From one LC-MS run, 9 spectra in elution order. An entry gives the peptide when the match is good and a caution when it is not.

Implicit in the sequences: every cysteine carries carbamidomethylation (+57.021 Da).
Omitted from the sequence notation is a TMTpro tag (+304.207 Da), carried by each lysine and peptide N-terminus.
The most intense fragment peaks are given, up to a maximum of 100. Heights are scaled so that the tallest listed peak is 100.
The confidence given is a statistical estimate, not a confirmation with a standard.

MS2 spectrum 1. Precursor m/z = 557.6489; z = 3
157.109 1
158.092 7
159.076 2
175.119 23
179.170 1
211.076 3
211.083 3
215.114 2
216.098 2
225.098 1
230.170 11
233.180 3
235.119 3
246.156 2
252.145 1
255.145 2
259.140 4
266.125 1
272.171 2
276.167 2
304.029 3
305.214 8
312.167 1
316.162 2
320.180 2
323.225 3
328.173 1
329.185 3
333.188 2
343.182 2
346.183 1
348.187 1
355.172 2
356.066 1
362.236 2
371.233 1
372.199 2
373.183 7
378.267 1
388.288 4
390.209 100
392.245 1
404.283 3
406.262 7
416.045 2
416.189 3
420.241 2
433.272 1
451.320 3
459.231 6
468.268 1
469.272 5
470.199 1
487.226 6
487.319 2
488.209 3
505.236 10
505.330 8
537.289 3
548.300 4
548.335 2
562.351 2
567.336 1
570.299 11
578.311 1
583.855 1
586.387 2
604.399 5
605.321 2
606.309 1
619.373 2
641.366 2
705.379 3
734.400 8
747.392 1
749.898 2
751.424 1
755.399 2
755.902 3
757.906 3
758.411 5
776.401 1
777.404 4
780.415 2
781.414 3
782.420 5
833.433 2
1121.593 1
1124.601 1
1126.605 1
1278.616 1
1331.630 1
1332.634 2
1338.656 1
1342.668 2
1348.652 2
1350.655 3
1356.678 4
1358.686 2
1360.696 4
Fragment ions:
y1 +R: 175.119
y2 +T: 276.167
y3 +G: 333.188
y4 +G: 390.209
y5 +N(deam): 505.236
y6(2+) +K: 469.272
b1 +T: 406.262
b2 +V: 505.330
b3 +G: 562.351
b4 +G: 619.373
b5 +D: 734.400
b6(2+) +K: 583.855
b7(2+) +N(deam): 641.366
y1-H2O: 157.109
y1-NH3: 158.092
y2-NH3: 259.140
y3-NH3: 316.162
y4-H2O: 372.199
y4-NH3: 373.183
y5-H2O: 487.226
y5-NH3: 488.209
b2-H2O: 487.319
a1: 378.267
GT internal: 159.076
GGT internal: 216.098
DK internal: 548.335
whole tag: 305.214
Candidate sequences: {"TVGGDKN(deam)GGTR": 0.99}
Matched intensity: 55%; Order not shown by the fragments: none

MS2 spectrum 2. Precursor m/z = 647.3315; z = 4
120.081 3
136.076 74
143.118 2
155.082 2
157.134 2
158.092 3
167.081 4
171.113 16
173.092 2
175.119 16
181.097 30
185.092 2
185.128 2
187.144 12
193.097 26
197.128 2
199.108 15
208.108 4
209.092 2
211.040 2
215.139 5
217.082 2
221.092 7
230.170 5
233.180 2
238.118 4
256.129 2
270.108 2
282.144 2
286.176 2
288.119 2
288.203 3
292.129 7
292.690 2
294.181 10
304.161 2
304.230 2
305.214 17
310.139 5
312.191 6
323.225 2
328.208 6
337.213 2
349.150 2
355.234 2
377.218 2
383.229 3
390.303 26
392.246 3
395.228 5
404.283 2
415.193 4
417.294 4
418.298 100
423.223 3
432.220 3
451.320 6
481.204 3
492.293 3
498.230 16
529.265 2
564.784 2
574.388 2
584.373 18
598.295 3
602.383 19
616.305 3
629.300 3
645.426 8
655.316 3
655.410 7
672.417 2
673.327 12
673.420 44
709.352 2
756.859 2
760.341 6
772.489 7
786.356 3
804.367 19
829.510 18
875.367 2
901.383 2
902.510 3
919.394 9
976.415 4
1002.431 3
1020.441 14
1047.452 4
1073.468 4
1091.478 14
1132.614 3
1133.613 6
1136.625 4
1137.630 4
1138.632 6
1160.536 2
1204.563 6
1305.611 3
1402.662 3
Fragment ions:
y1 +R: 175.119
y2 +E: 304.161
y3 +Q: 432.220
b1 +I: 418.298
b3 +PS: 602.383
b4 +A: 673.420
b5 +V: 772.489
b6 +G: 829.510
y1-NH3: 158.092
y3-NH3: 415.193
y7-CH4SO: 804.367
y8-CH4SO: 919.394
y9-CH4SO: 1020.441
y10-CH4SO: 1091.478
y11-CH4SO: 1204.563
y12-CH4SO: 1305.611
y13-CH4SO: 1402.662
b3-H2O: 584.373
b4-H2O: 655.410
a1: 390.303
a3: 574.388
a4: 645.426
AV-CO internal: 143.118
AT-H2O internal: 155.082
LA-CO internal: 157.134
PS-H2O internal: 167.081
AV internal: 171.113
AT internal: 173.092
PT-H2O internal: 181.097
PS internal: 185.092
LA internal: 185.128
TL-CO internal: 187.144
GY-CO internal: 193.097
TL-H2O internal: 197.128
PT internal: 199.108
TL internal: 215.139
TD internal: 217.082
GY internal: 221.092
PSA-H2O internal: 238.118
PSA internal: 256.129
ATD-H2O internal: 270.108
TLA internal: 286.176
ATD internal: 288.119
YQ internal: 292.129
PTL-H2O internal: 294.181
PTL internal: 312.191
GYQ internal: 349.150
PTLA internal: 383.229
immonium Y: 136.076
whole tag: 305.214
Candidate sequences: {"IPSAVGYQPTLATDM(ox)GTMQER": 0.60, "IPSAVGYQPTLATDMGTM(ox)QER": 0.20}

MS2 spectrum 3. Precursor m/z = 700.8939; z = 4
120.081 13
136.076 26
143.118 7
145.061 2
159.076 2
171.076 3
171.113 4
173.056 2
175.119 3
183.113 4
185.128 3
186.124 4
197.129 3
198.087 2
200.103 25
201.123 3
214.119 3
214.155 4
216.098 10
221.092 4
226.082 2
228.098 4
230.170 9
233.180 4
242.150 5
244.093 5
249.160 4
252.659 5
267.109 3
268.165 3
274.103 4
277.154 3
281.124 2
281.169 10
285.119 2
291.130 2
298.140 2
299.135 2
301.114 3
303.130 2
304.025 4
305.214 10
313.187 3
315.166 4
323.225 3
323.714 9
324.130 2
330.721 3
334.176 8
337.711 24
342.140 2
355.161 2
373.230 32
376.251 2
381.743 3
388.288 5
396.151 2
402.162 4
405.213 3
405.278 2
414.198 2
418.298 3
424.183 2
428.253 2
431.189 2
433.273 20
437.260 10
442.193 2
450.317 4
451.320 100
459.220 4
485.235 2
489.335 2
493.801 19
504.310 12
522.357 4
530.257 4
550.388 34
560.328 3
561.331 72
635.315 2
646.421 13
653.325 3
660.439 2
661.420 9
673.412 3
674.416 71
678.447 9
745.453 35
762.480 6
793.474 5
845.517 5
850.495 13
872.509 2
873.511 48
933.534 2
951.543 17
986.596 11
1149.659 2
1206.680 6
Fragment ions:
y1 +K: 451.320
y2 +V: 550.388
y3 +Q: 678.447
y4 +D: 793.474
y5 +G: 850.495
y6 +T: 951.543
b1 +Q: 433.273
b2 +A: 504.310
b3 +G: 561.331
b4 +I: 674.416
b5 +A: 745.453
b6 +Q: 873.511
b7 +L: 986.596
b8 +Y: 1149.659
b9 +G: 1206.680
y3-H2O: 660.439
y3-NH3: 661.420
y6-H2O: 933.534
a1: 405.278
a4: 646.421
a6: 845.517
GI-CO internal: 143.118
GS internal: 145.061
TG internal: 159.076
GI internal: 171.113
GD internal: 173.056
VT-H2O internal: 183.113
IA internal: 185.128
NV-CO internal: 186.124
TN-H2O internal: 198.087
AQ internal: 200.103
VT internal: 201.123
NV internal: 214.119
QL-CO internal: 214.155
TN internal: 216.098
YG internal: 221.092
QL internal: 242.150
DQ internal: 244.093
LY-CO internal: 249.160
TGD internal: 274.103
LY internal: 277.154
STN-H2O internal: 285.119
GDQ internal: 301.114
STN internal: 303.130
IAQ internal: 313.187
TNV internal: 315.166
LYG internal: 334.176
TGDQ internal: 402.162
QLY internal: 405.213
immonium Y: 136.076
whole tag: 305.214
Candidate sequences: {"QAGIAQLYGIAGSTNVTGDQVK at M+1": 0.99}
Matched intensity: 73%; Protein: Fructose-1,6-bisphosphatase 1 (Fbp1, P19112); Location: 51-72; Organism: Rattus norvegicus; Order not shown by the fragments: I10-V16

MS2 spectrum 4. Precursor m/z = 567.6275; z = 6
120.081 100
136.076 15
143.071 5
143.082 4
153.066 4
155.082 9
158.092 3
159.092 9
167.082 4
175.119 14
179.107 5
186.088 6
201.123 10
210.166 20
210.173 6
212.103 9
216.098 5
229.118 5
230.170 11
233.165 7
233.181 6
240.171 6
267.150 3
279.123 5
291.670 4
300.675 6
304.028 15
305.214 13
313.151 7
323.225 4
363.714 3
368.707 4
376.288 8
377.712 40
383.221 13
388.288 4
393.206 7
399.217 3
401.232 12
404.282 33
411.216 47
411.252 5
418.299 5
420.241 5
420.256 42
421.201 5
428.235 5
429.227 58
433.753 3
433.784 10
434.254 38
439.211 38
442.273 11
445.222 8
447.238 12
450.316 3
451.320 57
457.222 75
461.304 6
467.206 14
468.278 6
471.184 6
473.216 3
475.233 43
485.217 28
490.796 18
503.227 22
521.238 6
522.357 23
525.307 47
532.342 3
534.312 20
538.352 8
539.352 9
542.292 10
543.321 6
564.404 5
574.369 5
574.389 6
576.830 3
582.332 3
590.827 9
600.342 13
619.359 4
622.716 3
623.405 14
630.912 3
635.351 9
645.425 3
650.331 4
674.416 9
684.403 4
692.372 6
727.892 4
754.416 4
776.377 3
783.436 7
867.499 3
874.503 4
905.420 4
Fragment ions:
y1 +K: 451.320
y2 +A: 522.357
y3 +T: 623.405
y4 +C: 783.436
b1 +H: 442.273
b2 +T: 543.321
b3 +G: 600.342
b3(2+): 300.675
b5 +PG: 754.416
b5(2+): 377.712
b6 +I: 867.499
b6(2+): 434.254
b7(2+) +L: 490.796
b8(2+) +S: 534.312
b10(2+) +MA: 635.351
b11(2+) +N: 692.372
b12(2+) +A: 727.892
b2-H2O: 525.307
b3-H2O: 582.332
b3-H2O(2+): 291.670
b5-H2O(2+): 368.707
b9-H2O(2+): 590.827
GPG internal: 212.103
PNT internal: 313.151
PGILS internal: 468.278
immonium F: 120.081
whole tag: 305.214
Candidate sequences: {"HTGPGILSMANAGPNTN(deam)GSQFFICTAK": 0.70, "HTGPGILSMANAGPN(deam)TNGSQFFICTAK": 0.15}

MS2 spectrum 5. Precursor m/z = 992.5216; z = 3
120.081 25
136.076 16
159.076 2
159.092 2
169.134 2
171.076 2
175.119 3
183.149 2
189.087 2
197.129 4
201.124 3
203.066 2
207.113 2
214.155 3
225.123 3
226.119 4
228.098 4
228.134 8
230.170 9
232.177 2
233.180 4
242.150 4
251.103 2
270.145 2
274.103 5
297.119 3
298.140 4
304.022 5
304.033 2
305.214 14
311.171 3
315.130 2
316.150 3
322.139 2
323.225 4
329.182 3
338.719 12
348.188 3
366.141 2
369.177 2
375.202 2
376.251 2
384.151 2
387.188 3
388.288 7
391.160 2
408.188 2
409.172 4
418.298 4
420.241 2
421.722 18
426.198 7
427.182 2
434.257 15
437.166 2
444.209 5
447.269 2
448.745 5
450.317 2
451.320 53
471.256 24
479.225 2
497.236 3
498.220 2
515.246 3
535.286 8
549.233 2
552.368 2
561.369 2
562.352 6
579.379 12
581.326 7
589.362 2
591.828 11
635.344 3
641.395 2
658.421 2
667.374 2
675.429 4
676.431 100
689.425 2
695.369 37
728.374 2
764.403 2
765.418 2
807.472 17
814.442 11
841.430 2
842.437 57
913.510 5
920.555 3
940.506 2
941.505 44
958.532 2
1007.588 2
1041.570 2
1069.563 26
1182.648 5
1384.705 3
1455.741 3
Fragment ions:
y1 +K: 451.320
y2 +Q: 579.379
y3 +P: 676.431
y3(2+): 338.719
b1 +E: 434.257
b2 +F: 581.326
b3 +N: 695.369
b4 +F: 842.437
b5 +V: 941.505
b6 +Q: 1069.563
b7 +L: 1182.648
b9 +SD: 1384.705
b10 +A: 1455.741
y2-H2O: 561.369
y2-NH3: 562.352
y3-H2O: 658.421
a3: 667.374
a4: 814.442
a5: 913.510
a6: 1041.570
TG internal: 159.076
ST-H2O internal: 171.076
ST internal: 189.087
LS internal: 201.124
SD internal: 203.066
QL-CO internal: 214.155
PQ internal: 226.119
VQ internal: 228.134
QL internal: 242.150
YS internal: 251.103
SDA internal: 274.103
LSD-H2O internal: 298.140
QLS-H2O internal: 311.171
LSD internal: 316.150
AYS internal: 322.139
QLS internal: 329.182
FVQ internal: 375.202
LSDA internal: 387.188
YSTG internal: 409.172
SDAY internal: 437.166
QLSD internal: 444.209
immonium F: 120.081
immonium Y: 136.076
whole tag: 305.214
Candidate sequences: {"EFNFVQLSDAYSTGSSLM(ox)PQK at M+2": 0.90}
Matched intensity: 70%; Protein: Argininosuccinate lyase (Asl, P20673); Location: 267-287; Organism: Rattus norvegicus; Order not shown by the fragments: S8-D9, Y11-M18

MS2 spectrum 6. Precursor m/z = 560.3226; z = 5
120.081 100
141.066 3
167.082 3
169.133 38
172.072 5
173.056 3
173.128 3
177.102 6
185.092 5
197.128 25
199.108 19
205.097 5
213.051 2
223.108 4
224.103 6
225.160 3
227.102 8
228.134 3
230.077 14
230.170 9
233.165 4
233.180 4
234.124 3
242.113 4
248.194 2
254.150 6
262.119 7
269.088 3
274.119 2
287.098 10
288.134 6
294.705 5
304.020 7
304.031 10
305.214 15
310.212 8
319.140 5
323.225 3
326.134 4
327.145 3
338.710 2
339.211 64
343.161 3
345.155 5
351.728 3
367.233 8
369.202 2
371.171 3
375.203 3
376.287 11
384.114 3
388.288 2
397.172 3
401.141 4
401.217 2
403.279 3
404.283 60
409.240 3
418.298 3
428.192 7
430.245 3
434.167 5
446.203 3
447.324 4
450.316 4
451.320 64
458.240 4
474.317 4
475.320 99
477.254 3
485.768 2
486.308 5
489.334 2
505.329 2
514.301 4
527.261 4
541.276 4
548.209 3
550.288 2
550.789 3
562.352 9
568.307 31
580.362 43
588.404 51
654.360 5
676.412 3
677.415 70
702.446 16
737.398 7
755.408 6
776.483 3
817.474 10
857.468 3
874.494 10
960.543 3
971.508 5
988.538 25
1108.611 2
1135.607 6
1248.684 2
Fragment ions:
y1 +K: 451.320
y2 +E: 580.362
y3 +P: 677.415
y3(2+): 339.211
y4 +V: 776.483
b1 +V: 404.283
b2 +A: 475.320
b3 +L: 588.404
b4 +N: 702.446
b5 +D: 817.474
b6 +G: 874.494
b7 +N: 988.538
b8 +F: 1135.607
b9 +I: 1248.684
y2-H2O: 562.352
b6-NH3: 857.468
b7-NH3: 971.508
a1: 376.287
a2: 447.324
a7: 960.543
PV-CO internal: 169.133
GN internal: 172.072
DG internal: 173.056
GF-CO internal: 177.102
PV internal: 197.128
PE-CO internal: 199.108
GF internal: 205.097
PE internal: 227.102
LN internal: 228.134
ND internal: 230.077
NF-CO internal: 234.124
NF internal: 262.119
NDG internal: 287.098
IPV internal: 310.212
GNF internal: 319.140
LND internal: 343.161
PVLG internal: 367.233
NFI internal: 375.203
NDGN internal: 401.141
DGNF internal: 434.167
PVLGF internal: 514.301
immonium F: 120.081
whole tag: 305.214
Candidate sequences: {"VALNDGNFIPVLGFGTTVPEK at M+1": 0.99}
Matched intensity: 78%; Protein: 3-alpha-hydroxysteroid dehydrogenase (Akr1c9, P23457); Location: 8-28; Organism: Rattus norvegicus; Order not shown by the fragments: P10-T17

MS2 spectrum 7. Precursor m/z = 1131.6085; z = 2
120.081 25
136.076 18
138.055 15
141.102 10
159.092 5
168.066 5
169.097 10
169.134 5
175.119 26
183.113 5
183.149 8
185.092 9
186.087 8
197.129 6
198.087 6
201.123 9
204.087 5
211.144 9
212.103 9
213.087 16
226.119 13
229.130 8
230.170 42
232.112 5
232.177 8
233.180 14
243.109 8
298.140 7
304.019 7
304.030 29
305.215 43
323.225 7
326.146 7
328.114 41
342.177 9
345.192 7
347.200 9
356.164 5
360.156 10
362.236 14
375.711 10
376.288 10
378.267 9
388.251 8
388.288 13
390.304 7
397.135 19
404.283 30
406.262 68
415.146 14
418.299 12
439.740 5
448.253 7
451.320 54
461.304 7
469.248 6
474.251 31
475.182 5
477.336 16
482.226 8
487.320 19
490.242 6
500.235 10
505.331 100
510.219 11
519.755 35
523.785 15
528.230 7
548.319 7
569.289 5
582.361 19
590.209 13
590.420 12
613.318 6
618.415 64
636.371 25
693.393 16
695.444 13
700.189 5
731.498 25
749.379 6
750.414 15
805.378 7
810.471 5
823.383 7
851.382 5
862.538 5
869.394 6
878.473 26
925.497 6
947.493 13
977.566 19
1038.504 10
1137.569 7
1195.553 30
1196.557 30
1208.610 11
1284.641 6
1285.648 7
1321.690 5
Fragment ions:
y1 +K: 451.320
y2 +M: 582.361
y3 +L: 695.444
y4 +D: 810.471
y5 +D: 925.497
y8 +PFD: 1284.641
b1 +T: 406.262
b2 +V: 505.331
b3 +I: 618.415
b4 +L: 731.498
b5 +M: 862.538
b6 +D: 977.566
b2-H2O: 487.320
a1: 378.267
a2: 477.336
a3: 590.420
LMD internal: 360.156
DPFD internal: 475.182
PFDDD internal: 590.209
immonium F: 120.081
whole tag: 305.215
y8 isotope: 1285.648
Candidate sequences: {"TVILMDPFDDDLMK at M+1": 0.98}
Matched intensity: 37%; Protein: Long-chain-fatty-acid--CoA ligase 5 (Acsl5, O88813); Location: 208-221; Organism: Rattus norvegicus; Order not shown by the fragments: P7-D9

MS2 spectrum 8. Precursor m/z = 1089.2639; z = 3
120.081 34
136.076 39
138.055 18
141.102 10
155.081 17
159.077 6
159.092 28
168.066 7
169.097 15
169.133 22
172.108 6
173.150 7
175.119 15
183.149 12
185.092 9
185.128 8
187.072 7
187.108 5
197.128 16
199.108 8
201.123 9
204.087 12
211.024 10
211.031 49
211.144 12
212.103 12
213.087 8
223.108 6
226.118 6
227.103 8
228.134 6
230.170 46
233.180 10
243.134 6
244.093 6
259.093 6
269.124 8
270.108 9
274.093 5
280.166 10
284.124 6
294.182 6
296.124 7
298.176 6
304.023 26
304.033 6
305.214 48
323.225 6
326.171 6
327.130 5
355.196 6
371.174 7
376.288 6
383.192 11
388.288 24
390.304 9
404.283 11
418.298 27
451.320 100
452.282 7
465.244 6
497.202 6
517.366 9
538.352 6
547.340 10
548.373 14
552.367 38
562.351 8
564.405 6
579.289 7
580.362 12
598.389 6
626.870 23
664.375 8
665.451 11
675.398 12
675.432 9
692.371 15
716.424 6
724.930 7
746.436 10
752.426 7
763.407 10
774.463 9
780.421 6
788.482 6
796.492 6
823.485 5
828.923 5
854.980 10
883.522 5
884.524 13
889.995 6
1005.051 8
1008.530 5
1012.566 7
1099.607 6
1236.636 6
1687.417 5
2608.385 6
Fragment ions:
y1 +K: 451.320
y2 +T: 552.367
y3 +I: 665.451
y4 +M: 796.492
y5 +S: 883.522
y6 +E: 1012.566
b1 +C: 465.244
b2 +N: 579.289
b3 +L: 692.371
b4 +A: 763.407
b6(2+) +GK: 626.870
b7(2+) +P: 675.398
b8(2+) +V: 724.930
b9(2+) +V: 774.463
b11(2+) +CA: 889.995
a3: 664.375
whole tag: 305.214
y5 isotope: 884.524
Candidate sequences: {"CNLAGKPVVCATQMLESMITK at M+2": 0.55, "CNLAGKPVVCATQ(deam)MLESMITK at M+1": 0.40}
Protein: Pyruvate kinase PKLR (Pklr, P12928); Location: 360-380; Organism: Rattus norvegicus

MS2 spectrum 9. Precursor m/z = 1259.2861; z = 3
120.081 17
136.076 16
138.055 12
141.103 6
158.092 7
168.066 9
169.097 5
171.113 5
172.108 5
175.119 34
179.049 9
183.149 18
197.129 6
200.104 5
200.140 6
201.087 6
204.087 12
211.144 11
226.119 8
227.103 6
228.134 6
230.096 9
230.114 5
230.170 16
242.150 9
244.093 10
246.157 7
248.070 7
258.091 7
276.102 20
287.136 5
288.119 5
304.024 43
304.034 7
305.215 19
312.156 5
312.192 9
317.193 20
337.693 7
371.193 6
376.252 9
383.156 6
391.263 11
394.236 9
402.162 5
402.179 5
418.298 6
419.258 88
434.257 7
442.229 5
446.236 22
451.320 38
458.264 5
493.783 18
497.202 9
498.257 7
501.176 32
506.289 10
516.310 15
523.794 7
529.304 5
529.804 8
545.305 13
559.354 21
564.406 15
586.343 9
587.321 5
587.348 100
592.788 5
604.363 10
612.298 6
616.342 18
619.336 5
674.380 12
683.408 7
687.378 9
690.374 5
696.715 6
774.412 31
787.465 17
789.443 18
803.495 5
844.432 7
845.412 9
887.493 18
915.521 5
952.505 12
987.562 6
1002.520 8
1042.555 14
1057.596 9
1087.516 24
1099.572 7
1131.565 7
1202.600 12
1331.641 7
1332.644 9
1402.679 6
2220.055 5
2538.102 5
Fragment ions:
y1 +R: 175.119
y2 +A: 246.157
y3 +A: 317.193
y4 +E: 446.236
y5 +V: 545.305
y6 +A: 616.342
y7 +A: 687.378
y8 +S: 774.412
y9 +I: 887.493
y10 +D: 1002.520
y11 +E: 1131.565
y12 +A: 1202.600
y13 +E: 1331.641
y14 +A: 1402.679
b1 +N: 419.258
b2 +P: 516.310
b3 +A: 587.348
b5 +PC: 844.432
b7 +QD: 1087.516
y1-NH3: 158.092
a1: 391.263
a3: 559.354
SAA internal: 230.114
AAV internal: 242.150
TGE internal: 288.119
PIT internal: 312.192
AAVE internal: 371.193
TGEN internal: 402.162
CLQ internal: 402.179
LQAE internal: 442.229
PITGE internal: 498.257
PCQD internal: 501.176
PITGEN internal: 612.298
whole tag: 305.215
y13 isotope: 1332.644
Candidate sequences: {"NPAPCQDPITGENLASCLQAEAEDISAAVEAAR at M+3": 0.85}
Matched intensity: 49%; Protein: Aldehyde dehydrogenase family 16 member A1 (Aldh16a1, Q3T1L0); Location: 55-87; Organism: Rattus norvegicus; Order not shown by the fragments: P4-C5, Q6-D7, P8-Q19

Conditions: The sample was prepared from Rattus norvegicus. Tissue lysed in RIPA buffer with inhibitors; SP3 digestion with trypsin; TMTpro 16-plex labelling; two fractions; nano-LC (UltiMate 3000, NanoMate ESI) on Q Exactive HF, top-15 data-dependent acquisition. Digest: trypsin. Instrument and fragmentation method: Q Exactive HF, HCD.